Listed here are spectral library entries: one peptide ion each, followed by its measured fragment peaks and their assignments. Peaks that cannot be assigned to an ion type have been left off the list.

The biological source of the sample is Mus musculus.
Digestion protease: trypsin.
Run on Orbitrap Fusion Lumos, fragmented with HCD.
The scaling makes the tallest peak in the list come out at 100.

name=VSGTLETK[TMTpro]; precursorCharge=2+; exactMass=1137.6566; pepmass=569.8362
159.077:3% <internal GT>
159.113:8% <a2>
187.108:13% <b2>
187.145:8% <internal TL-CO>
197.129:3% <internal TL-H2O>
215.140:10% <internal TL>
226.119:10% <b3-H2O>
228.098:14% <internal SGT-H2O>
243.135:10% <internal LE>
244.130:3% <b3>
246.109:16% <internal SGT>
305.215:5% <cleaved tag>
317.183:4% <a4>
327.167:15% <b4-H2O>
345.178:10% <b4>
359.193:7% <internal SGTL>
388.747:5% <y4-H2O²⁺>
440.252:4% <b5-H2O>
451.321:47% <y1>
467.781:3% <y6-H2O²⁺>
534.359:3% <y2-H2O>
552.369:100% <y2>
663.402:24% <y3-H2O>
681.412:81% <y3>
776.487:4% <y4-H2O>
794.497:34% <y4>
895.546:3% <y5>
952.572:6% <y6>
//
Posterior probability: 99%

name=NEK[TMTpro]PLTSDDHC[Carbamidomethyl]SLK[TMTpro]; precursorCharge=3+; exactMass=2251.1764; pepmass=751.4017
110.071:51% <imm(H)>
183.149:13% <internal PL-CO>
211.144:13% <internal PL>
216.098:9% <a2>
244.093:13% <b2>
253.093:18% <internal DH>
298.096:11% <internal HC[Carbamidomethyl]>
305.215:57% <cleaved tag>
312.192:9% <internal PLT>
338.701:12% <b3²⁺>
413.123:7% <internal DHC[Carbamidomethyl]>
451.320:100% <y1>
474.767:19% <y5²⁺>
498.214:8% <internal HC[Carbamidomethyl]SL>
500.157:8% <internal DHC[Carbamidomethyl]S>
532.280:8% <y6²⁺>
562.352:9% <internal EK[TMTpro]>
564.405:42% <y2>
629.278:17% <internal PLTSDD>
648.400:14% <a3>
651.437:70% <y3>
658.385:14% <b3-H2O>
659.372:9% <b3-NH3>
676.396:85% <b3>
779.895:12% <y11-H2O²⁺>
788.899:16% <y11²⁺>
811.467:76% <y4>
835.895:9% <b12-H2O²⁺>
844.899:9% <b12²⁺>
886.533:12% <b5>
948.525:22% <y5>
987.571:7% <b6>
1063.546:10% <y6>
1178.591:10% <y7>
1189.640:12% <b8>
1265.609:15% <y8>
1304.668:33% <b9>
1576.797:17% <y11>
//
Posterior probability: 99%

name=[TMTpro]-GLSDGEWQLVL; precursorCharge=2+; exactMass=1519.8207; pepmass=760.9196
101.071:6% <imm(Q)>
102.055:2% <imm(E)>
159.092:73% <imm(W)>
187.072:6% <internal GE>
213.160:4% <y2-H2O>
214.155:3% <internal QL-CO>
231.172:5% <y2>
242.151:2% <internal QL>
302.098:2% <internal DGE>
305.215:5% <cleaved tag>
315.145:15% <internal WQ>
362.236:5% <b1>
475.320:11% <b2>
562.354:8% <b3>
677.379:18% <b4>
734.400:12% <b5>
835.446:9% <a6>
845.436:6% <b6-H2O>
863.444:100% <b6>
1021.530:4% <a7>
1049.527:11% <b7>
1177.575:6% <b8>
//
Posterior probability: 99%

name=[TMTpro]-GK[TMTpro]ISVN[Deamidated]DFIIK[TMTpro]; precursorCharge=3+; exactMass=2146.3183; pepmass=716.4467
120.081:32% <imm(F)>
305.215:32% <cleaved tag>
451.320:100% <y1>
454.316:12% <b3²⁺>
497.830:10% <b4²⁺>
564.405:66% <y2>
604.878:20% <b6²⁺>
662.392:72% <b7²⁺>
677.489:18% <y3>
735.928:62% <b8²⁺>
792.467:23% <b9²⁺>
824.556:22% <y4>
849.010:11% <b10²⁺>
939.588:23% <y5>
1054.613:18% <y6>
1240.716:11% <y8>
1323.777:9% <b7>
//
Posterior probability: 99%

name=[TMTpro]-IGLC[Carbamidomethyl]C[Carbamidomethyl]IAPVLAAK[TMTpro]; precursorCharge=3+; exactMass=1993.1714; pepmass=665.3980
169.097:6% <internal AP>
169.134:32% <internal PV-CO>
197.128:32% <internal PV>
268.166:7% <internal APV>
305.215:15% <cleaved tag>
310.213:16% <internal PVL>
381.250:8% <internal IAPV>
418.299:20% <b1>
451.320:100% <y1>
475.320:26% <b2>
522.357:58% <y2>
576.368:69% <y3-NH3>
588.405:37% <b3>
593.395:60% <y3>
706.479:38% <y4>
748.435:28% <b4>
805.549:6% <y5>
880.471:9% <a5>
902.601:38% <y6>
908.466:52% <b5>
973.640:5% <y7>
993.554:9% <a6>
1021.550:23% <b6>
1092.586:47% <b7>
//
Posterior probability: 99%